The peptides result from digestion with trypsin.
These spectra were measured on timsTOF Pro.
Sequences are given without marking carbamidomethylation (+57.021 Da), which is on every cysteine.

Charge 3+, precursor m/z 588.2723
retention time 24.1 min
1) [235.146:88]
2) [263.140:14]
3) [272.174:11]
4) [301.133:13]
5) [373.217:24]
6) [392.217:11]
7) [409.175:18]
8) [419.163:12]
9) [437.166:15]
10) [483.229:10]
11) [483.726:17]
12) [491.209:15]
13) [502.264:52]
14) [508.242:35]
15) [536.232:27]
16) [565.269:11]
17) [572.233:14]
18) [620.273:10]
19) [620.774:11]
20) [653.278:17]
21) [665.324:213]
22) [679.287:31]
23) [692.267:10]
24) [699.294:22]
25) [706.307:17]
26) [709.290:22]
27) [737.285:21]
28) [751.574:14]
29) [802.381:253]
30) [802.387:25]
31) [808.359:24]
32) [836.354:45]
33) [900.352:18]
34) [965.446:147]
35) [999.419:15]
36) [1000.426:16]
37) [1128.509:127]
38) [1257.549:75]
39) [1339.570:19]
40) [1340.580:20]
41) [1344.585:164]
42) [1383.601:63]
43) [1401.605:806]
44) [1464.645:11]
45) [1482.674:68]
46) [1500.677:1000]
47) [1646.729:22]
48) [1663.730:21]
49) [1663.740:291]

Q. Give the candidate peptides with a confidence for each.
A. VYVGSEYYHYETPR
Assignment confidence: firm, 99%

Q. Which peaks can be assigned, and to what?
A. 272.174 -> y2 +PR, 373.217 -> y3 +T, 502.264 -> y4 +E, 665.324 -> y5 +Y, 802.387 -> y6 +H, 965.446 -> y7 +Y, 483.229 -> y7++, 1128.509 -> y8 +Y, 1257.549 -> y9 +E, 1344.585 -> y10 +S, 1401.605 -> y11 +G, 1500.677 -> y12 +V, 1663.740 -> y13 +Y, 263.140 -> b2 +VY, 620.273 -> y9-H2O++, 620.774 -> y9-NH3++, 1383.601 -> y11-H2O, 1482.674 -> y12-H2O, 1646.729 -> y13-NH3, 235.146 -> a2, 437.166 -> int GSEY

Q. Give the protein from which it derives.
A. Hemopexin (hpxb, A0A8C7SZC7, Oncorhynchus mykiss), residues 408 to 421.

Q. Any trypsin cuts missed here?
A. Missed cleavages: none.